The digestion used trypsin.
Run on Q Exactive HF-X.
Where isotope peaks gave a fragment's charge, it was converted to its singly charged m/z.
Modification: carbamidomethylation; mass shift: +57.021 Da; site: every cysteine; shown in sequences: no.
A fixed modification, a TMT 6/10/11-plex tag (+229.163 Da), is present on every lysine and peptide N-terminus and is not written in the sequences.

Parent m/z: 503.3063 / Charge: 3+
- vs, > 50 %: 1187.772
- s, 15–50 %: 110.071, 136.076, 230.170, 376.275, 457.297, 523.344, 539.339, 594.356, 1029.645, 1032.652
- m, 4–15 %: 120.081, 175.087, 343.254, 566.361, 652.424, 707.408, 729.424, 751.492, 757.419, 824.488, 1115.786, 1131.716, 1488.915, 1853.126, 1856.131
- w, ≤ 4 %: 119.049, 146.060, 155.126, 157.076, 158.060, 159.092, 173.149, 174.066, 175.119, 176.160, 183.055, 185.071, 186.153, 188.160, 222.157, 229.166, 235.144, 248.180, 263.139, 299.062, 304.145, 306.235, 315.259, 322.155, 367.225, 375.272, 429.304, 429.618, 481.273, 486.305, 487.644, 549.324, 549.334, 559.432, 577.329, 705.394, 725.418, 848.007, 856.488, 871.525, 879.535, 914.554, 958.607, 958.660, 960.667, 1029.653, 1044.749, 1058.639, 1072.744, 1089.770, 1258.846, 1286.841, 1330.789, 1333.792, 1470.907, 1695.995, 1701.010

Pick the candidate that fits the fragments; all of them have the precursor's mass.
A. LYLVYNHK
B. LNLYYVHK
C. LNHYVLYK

C, sequence LNHYVLYK. A count of matched b and y ions gives 2 for A, 3 for B and 10 for C.

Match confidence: firm
Peak annotations: 110.071 [imm(H)]; 136.076 [imm(Y)]; 230.170 [whole tag]; 235.144 [internal-YV-CO]; 263.139 [internal-YV]; 315.259 [a1]; 343.254 [b1]; 376.275 [y1]; 429.304 [a2]; 457.297 [b2]; 539.339 [y2]; 566.361 [a3]; 577.329 [b3-NH3]; 594.356 [b3]; 652.424 [y3]; 729.424 [a4]; 751.492 [y4]; 757.419 [b4]; 856.488 [b5]; 914.554 [y5]